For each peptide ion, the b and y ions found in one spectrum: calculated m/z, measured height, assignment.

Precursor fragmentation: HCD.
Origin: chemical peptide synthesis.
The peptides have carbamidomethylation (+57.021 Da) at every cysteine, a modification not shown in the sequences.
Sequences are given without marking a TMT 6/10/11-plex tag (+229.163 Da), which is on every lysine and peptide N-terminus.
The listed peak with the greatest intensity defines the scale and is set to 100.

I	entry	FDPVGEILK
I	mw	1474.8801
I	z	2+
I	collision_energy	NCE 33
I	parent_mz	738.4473
#Product m/z|Int.|Annotation
376.2757|22|y1
377.2386|12|b1
489.3598|13|y2
492.2656|100|b2
550.3317|1|y8^2+
589.3184|1|b3
602.4438|11|y3
688.3867|6|b4
731.4865|2|y4
745.4082|2|b5
788.5079|12|y5
874.4508|10|b6
887.5764|2|y6
984.6291|80|y7
987.5349|9|b7
1099.6560|11|y8
1100.6189|7|b8

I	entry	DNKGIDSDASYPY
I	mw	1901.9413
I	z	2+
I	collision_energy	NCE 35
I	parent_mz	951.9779
#Product m/z|Int.|Annotation
182.0812|2|y1
279.1339|80|y2
345.1971|11|b1
442.1973|4|y3
459.2401|3|b2
551.3188|58|b6^2+
594.8349|4|b7^2+
652.3483|100|b8^2+
687.8669|38|b9^2+
731.3829|56|b10^2+
812.9146|9|b11^2+
816.4980|4|b3
873.5194|3|b4
986.6035|3|b5
1101.6305|7|b6
1303.6895|5|b8
1374.7266|1|b9
1461.7585|2|b10

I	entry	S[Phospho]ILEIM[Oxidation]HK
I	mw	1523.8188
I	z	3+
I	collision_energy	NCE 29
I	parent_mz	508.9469
#Product m/z|Int.|Annotation
257.1710|56|y2^2+
330.6887|40|y3^2+
376.2757|66|y1
387.2307|38|y4^2+
397.1686|8|b1
451.7520|12|y5^2+
510.2526|4|b2
513.3347|100|y2
564.8361|4|y7^2+
575.2825|7|b7^2+
623.3367|22|b3
660.3701|12|y3
752.3793|61|b4
773.4541|2|y4
865.4634|24|b5
1012.4988|7|b6